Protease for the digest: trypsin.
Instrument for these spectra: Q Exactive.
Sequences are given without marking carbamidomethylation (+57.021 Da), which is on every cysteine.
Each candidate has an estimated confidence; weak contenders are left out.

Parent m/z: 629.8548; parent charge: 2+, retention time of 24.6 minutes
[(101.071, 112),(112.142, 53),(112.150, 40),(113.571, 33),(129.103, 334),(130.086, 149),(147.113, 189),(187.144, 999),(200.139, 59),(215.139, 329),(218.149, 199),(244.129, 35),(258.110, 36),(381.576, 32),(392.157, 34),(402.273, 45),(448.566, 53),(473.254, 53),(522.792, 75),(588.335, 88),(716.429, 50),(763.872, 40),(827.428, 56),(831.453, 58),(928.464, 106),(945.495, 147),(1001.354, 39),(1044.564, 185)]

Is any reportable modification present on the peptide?
None to report.

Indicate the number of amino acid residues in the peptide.
12 residues in total.

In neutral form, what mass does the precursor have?
Using (m/z − 1.00728) × 2, the mass is 1257.695 Da.

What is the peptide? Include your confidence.
TIVNDKGEAIAK (prob. 99%)

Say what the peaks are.
| m/z | ion |
|---|---|
| 129.10 | y1-H2O |
| 130.09 | y1-NH3 |
| 147.11 | y1 |
| 187.14 | a2 |
| 200.14 | y2-H2O |
| 215.14 | b2 |
| 218.15 | y2 |
| 244.13 | int(DK) |
| 258.11 | int(GEA) |
| 402.27 | y4 |
| 473.25 | y9++ |
| 522.79 | y10++ |
| 588.34 | y6 |
| 716.43 | y7 |
| 831.45 | y8 |
| 928.46 | b9 |
| 945.50 | y9 |
| 1044.56 | y10 |